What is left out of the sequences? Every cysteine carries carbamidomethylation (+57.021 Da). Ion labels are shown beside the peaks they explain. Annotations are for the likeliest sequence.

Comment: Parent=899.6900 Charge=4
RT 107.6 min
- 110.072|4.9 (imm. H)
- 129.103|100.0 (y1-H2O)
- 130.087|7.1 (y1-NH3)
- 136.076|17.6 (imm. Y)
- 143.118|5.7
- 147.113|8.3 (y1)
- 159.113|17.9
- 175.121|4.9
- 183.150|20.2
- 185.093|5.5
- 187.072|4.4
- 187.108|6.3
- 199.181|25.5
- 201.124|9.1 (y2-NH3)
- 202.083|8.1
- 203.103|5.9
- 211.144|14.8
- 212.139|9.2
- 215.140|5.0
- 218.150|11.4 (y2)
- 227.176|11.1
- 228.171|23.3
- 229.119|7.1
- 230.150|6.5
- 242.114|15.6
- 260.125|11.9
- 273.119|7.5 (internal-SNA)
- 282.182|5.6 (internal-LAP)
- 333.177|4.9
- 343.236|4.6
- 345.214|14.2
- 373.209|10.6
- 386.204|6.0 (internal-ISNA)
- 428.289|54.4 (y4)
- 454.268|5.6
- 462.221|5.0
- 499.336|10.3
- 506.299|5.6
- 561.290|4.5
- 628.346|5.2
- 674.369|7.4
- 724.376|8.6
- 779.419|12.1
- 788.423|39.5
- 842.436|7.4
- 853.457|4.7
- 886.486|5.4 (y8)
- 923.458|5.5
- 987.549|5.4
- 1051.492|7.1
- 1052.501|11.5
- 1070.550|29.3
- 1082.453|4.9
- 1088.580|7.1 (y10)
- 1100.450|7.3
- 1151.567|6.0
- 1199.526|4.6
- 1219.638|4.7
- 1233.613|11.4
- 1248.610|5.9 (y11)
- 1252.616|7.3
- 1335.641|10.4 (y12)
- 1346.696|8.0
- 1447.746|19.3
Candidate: FVMGVNHEKYDNSLKIISNASCTTNCLAPLAK, strong, 90%
Monoisotopic mass: 3594.7633 Da
Error: -9.0 ppm
Matched intensity: 35%
Protein match: Glyceraldehyde-3-phosphate dehydrogenase (GAPDH, P04406)
Protein positions: 131-162
Protein's organism: Homo sapiens
Observed mass: 3594.731 Da
Order taken from the database: F1-A20, N25-A28, P29-L30

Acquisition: Species sampled: Homo sapiens. Conditions of this sample: material: peripheral blood mononuclear cells; treatment: untreated control; extract: cytoplasmic proteins; method: LC-MS/MS, Q Exactive. Method used for fragmentation: HCD.